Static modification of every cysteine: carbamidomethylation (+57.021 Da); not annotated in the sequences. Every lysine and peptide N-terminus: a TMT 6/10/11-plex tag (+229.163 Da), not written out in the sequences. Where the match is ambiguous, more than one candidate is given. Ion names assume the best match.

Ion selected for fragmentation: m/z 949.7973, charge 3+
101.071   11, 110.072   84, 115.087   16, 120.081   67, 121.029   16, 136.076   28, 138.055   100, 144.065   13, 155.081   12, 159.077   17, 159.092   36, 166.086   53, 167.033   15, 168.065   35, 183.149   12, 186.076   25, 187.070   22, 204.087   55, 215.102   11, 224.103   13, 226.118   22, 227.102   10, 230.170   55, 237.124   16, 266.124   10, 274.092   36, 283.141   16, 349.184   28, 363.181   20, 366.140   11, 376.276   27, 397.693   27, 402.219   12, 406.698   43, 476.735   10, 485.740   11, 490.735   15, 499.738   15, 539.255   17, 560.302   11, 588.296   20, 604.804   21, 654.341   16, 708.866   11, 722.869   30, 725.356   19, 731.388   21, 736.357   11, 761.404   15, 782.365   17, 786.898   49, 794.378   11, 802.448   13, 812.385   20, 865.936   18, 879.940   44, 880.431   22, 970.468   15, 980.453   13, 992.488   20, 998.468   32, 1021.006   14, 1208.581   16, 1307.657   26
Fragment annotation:
- immonium H, 110.072
- immonium F, 120.081
- whole tag, 230.170
- y1, 166.086
- b11++, 786.898
- b12++, 879.940
- b5++, 406.698
- immonium W, 159.092
- b6, 998.468
- b10++, 722.869
- b5-H2O++, 397.693
- int(PQ), 226.118
- int(DA), 187.070
- b8++, 604.804
- b4++, 363.181
- b5, 812.385
- b3, 588.296
- b4, 725.356
- b7-H2O++, 539.255
- int(DA-CO), 159.077
- b9++, 654.341
- y2, 237.124
- int(PQG), 283.141
- b6++, 499.738
- b6-H2O++, 490.735
- int(PIVHQW), 761.404
- a6, 970.468
- b15++, 1021.006
- b6-H2O, 980.453
- b2, 402.219
- int(GP), 155.081
- b5-H2O, 794.378
- immonium Q, 101.071
- int(VD), 215.102
- a3, 560.302
- int(HQ), 266.124
Rank 1: DGWHSWPIVHQWPQGPSTVDAAF - 99%
PTMs: only the fixed ones
Molecular formula: C131[13C]4H184N33[15N]O35
Theoretical neutral mass: 2846.3768 Da
Precursor error: -2.4 ppm
Matched intensity: 59%
Observed mass: 2846.370 Da

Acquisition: Organism of origin: Canis lupus familiaris. Cerebrospinal fluid proteomes of healthy dogs, dogs with idiopathic epilepsy with or without antiepileptic medication, and dogs with seizures due to structural brain abnormalities were compared. Individual samples were TMT-labelled and multiplexed with a pooled internal standard. The sample: material: cerebrospinal fluid. Cleavage enzyme: trypsin. Instrument of acquisition: Q Exactive Plus.